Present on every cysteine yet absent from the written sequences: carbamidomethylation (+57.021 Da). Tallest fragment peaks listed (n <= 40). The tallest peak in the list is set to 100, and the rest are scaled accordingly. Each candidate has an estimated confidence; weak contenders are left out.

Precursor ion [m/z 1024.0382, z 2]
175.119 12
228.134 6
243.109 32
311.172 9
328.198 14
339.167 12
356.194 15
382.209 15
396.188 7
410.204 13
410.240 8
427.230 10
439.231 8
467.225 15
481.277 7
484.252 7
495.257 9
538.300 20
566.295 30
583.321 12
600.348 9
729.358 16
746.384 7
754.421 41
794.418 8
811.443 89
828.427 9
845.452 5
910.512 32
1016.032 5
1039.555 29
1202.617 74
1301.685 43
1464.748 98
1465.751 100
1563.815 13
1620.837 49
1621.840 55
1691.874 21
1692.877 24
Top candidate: AGNLAGVYVYEVGPGPGGITR (very high)
Modifications: none
Monoisotopic mass: 2046.0534 Da
Mass error: +4.1 ppm
Share of listed intensity explained: 92%
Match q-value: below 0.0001
Measured neutral mass: 2046.062 Da
Residues whose order the peaks leave open: A1-N3, P14-G15, P16-T20
Peak labels:
y(14) isotope: 1465.751
y(14): 1464.748
y(9): 811.443
y(12): 1202.617
y(16) isotope: 1621.840
y(16): 1620.837
y(13): 1301.685
y(8): 754.421
y(10): 910.512
b(3): 243.109
b(7)-NH3: 566.295
y(11): 1039.555
y(17) isotope: 1692.877
y(17): 1691.874
b(8)-NH3: 729.358
b(6)-NH3: 467.225
b(4): 356.194
a(4): 328.198
b(5)-NH3: 410.204
y(15): 1563.815
y(1): 175.119
b(4)-NH3: 339.167
b(7): 583.321
b(5): 427.230
VGPG internal: 311.172
y(6): 600.348
b(9)-NH3: 828.427
y(9)-NH3: 794.418
b(8): 746.384
b(6): 484.252
NL internal: 228.134
b(9): 845.452

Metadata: The specimen is from Cricetulus griseus. Sample details: strain: CHO-K1GS (non-antibody producing); material: cell pellet; medium: CD FortiCHO with 4 mM L-glutamine; treatment: cycloheximide before harvest; dose: 100 µg/ml for 5 min; time: 96 h (exponential phase). The proteins underwent trypsin digestion. Instrument: Orbitrap Eclipse; fragmentation: HCD.